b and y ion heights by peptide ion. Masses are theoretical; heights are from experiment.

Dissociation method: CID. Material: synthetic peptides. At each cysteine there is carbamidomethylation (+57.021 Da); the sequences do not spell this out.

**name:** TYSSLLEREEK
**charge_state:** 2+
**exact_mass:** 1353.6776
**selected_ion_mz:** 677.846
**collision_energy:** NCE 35
|m/z|abundance|assignment|
|:-:|:-:|:-:|
|265.118|877|b2|
|276.155|1404|y2|
|345.674|351|y5++|
|352.150|702|b3|
|402.217|877|y6++|
|405.198|702|y3|
|439.182|351|b4|
|458.759|526|y7++|
|475.751|702|b8++|
|502.275|877|y8++|
|540.272|702|b9++|
|545.791|7896|y9++|
|552.266|526|b5|
|561.299|3157|y4|
|604.793|1228|b10++|
|627.322|1578|y10++|
|665.350|1404|b6|
|690.342|2106|y5|
|794.393|877|b7|
|803.426|2808|y6|
|916.510|3157|y7|
|950.494|1053|b8|
|1003.542|2280|y8|
|1079.537|10000|b9|
|1090.574|3860|y9|
|1208.579|2632|b10|
$$$$

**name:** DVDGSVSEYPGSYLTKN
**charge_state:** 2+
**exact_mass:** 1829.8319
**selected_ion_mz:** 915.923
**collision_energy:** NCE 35
|m/z|abundance|assignment|
|:-:|:-:|:-:|
|362.203|500|y3|
|387.151|100|b4|
|440.232|100|y8++|
|474.183|200|b5|
|475.287|600|y4|
|573.251|600|b6|
|638.351|800|y5|
|660.284|200|b7|
|725.383|300|y6|
|751.362|400|y14++|
|782.404|600|y7|
|789.326|1100|b8|
|808.876|900|y15++|
|849.896|300|b16++|
|858.410|300|y16++|
|879.457|10000|y8|
|952.389|3101|b9|
|1042.520|4600|y9|
|1049.442|200|b10|
|1106.464|200|b11|
|1171.563|1100|y10|
|1193.496|500|b12|
|1258.595|4399|y11|
|1356.559|600|b13|
|1357.663|1100|y12|
|1444.695|200|y13|
|1469.643|1000|b14|
|1501.717|100|y14|
|1570.691|800|b15|
$$$$

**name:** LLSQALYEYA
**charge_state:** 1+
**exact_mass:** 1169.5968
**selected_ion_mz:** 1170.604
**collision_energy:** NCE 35
|m/z|abundance|assignment|
|:-:|:-:|:-:|
|382.161|200|y3|
|513.303|100|b5|
|545.224|500|y4|
|626.387|400|b6|
|658.308|400|y5|
|729.345|200|y6|
|789.451|1000|b7|
|857.404|100|y7|
|918.493|1801|b8|
|944.436|200|y8|
|1081.556|10000|b9|
$$$$

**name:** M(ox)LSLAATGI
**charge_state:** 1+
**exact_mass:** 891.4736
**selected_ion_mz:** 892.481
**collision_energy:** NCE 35
|m/z|abundance|assignment|
|:-:|:-:|:-:|
|290.171|333|y3|
|348.159|500|b3|
|432.245|833|y5|
|461.243|333|b4|
|532.280|5332|b5|
|545.329|1666|y6|
|603.317|5669|b6|
|632.361|2000|y7|
|704.365|10000|b7|
|745.445|333|y8|
|761.386|8501|b8|
$$$$

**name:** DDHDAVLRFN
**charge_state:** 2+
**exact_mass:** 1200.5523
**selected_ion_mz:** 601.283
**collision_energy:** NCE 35
|m/z|abundance|assignment|
|:-:|:-:|:-:|
|280.129|600|y2|
|324.695|200|y5++|
|327.130|600|b6++|
|360.214|200|y6++|
|368.120|1400|b3|
|383.672|200|b7++|
|436.230|2500|y3|
|461.723|3201|b8++|
|483.147|3000|b4|
|486.257|10000|y8++|
|535.257|4800|b9++|
|543.770|2900|y9++|
|549.314|6899|y4|
|554.184|2500|b5|
|648.383|2300|y5|
|653.253|2900|b6|
|719.420|4500|y6|
|766.337|1801|b7|
|834.447|3799|y7|
|922.438|1500|b8|
|971.506|200|y8|
|1069.506|500|b9|
$$$$

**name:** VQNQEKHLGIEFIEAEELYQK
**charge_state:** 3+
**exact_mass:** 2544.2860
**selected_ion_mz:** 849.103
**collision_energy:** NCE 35
|m/z|abundance|assignment|
|:-:|:-:|:-:|
|275.171|300|y2|
|276.163|100|y4++|
|405.206|300|y6++|
|432.720|200|b7++|
|438.235|3601|y3|
|440.724|400|y7++|
|470.236|100|b4|
|489.262|700|b8++|
|517.773|700|b9++|
|551.319|1899|y4|
|561.787|200|y9++|
|574.315|2800|b10++|
|599.278|1100|b5|
|638.836|4600|b11++|
|680.361|2500|y5|
|699.843|300|y11++|
|712.370|5698|b12++|
|727.373|300|b6|
|756.385|400|y12++|
|768.912|10000|b13++|
|784.896|200|y13++|
|809.404|4900|y6|
|833.433|5898|b14++|
|841.438|500|y14++|
|864.432|300|b7|
|868.952|3101|b15++|
|880.441|5698|y7|
|909.967|600|y15++|
|933.473|2600|b16++|
|974.015|1600|y16++|
|977.516|500|b8|
|997.995|3601|b17++|
|1009.484|9702|y8|
|1034.538|300|b9|
|1038.536|600|y17++|
|1054.537|7998|b18++|
|1102.565|300|y18++|
|1122.568|4500|y9|
|1136.068|3899|b19++|
|1147.622|700|b10|
|1159.587|3201|y19++|
|1200.098|3899|b20++|
|1223.616|100|y20++|
|1269.636|3501|y10|
|1276.664|600|b11|
|1398.679|2200|y11|
|1423.733|300|b12|
|1511.763|400|y12|
|1568.784|500|y13|
$$$$

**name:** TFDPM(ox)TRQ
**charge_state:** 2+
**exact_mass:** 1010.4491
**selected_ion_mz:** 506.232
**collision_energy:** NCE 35
|m/z|abundance|assignment|
|:-:|:-:|:-:|
|147.076|100|y1|
|249.123|3999|b2|
|303.178|300|y2|
|324.660|1600|y5++|
|364.150|4900|b3|
|382.174|2800|y6++|
|404.225|400|y3|
|433.197|400|b7++|
|455.708|500|y7++|
|461.203|200|b4|
|551.261|100|y4|
|608.238|100|b5|
|648.313|7598|y5|
|709.286|200|b6|
|763.340|10000|y6|
|865.387|1100|b7|
$$$$

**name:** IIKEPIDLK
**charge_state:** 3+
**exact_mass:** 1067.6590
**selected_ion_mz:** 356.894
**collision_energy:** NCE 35
|m/z|abundance|assignment|
|:-:|:-:|:-:|
|130.602|100|y2++|
|147.113|3301|y1|
|227.175|2800|b2|
|242.660|1899|b4++|
|244.658|100|y4++|
|260.197|7598|y2|
|291.186|700|b5++|
|293.184|900|y5++|
|347.729|6602|b6++|
|375.224|2500|y3|
|405.242|5000|b7++|
|421.753|10000|y7++|
|461.784|800|b8++|
|478.295|8101|y8++|
|484.313|1300|b4|
|488.308|400|y4|
|581.366|500|b5|
|585.361|1100|y5|
|714.403|600|y6|
$$$$

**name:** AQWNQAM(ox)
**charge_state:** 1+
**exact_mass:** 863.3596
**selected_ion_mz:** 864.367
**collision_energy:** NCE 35
|m/z|abundance|assignment|
|:-:|:-:|:-:|
|365.149|800|y3|
|386.182|400|b3|
|479.192|2000|y4|
|500.225|1600|b4|
|628.284|5098|b5|
|665.271|8501|y5|
|699.321|10000|b6|
|793.330|200|y6|
$$$$

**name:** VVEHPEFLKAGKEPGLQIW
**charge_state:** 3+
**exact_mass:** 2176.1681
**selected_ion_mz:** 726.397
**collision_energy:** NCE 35
|m/z|abundance|assignment|
|:-:|:-:|:-:|
|205.097|108|y1|
|318.181|753|y2|
|446.240|215|y3|
|465.246|1290|b4|
|514.282|108|y9++|
|540.298|430|b9++|
|549.801|215|y10++|
|575.816|860|b10++|
|604.327|323|b11++|
|613.848|108|y11++|
|616.345|968|y5|
|668.375|537|b12++|
|670.390|215|y12++|
|691.341|430|b6|
|713.398|968|y6|
|732.896|1936|b13++|
|743.924|108|y13++|
|781.422|430|b14++|
|808.446|108|y14++|
|809.933|215|b15++|
|838.409|645|b7|
|842.441|108|y7|
|856.972|4514|y15++|
|866.475|2042|b16++|
|925.502|1828|y16++|
|930.504|10000|b17++|
|951.493|1828|b8|
|970.536|215|y8|
|987.046|6882|b18++|
|990.023|3871|y17++|
|1027.557|753|y9|
|1039.557|215|y18++|
|1079.588|430|b9|
|1098.594|968|y10|
$$$$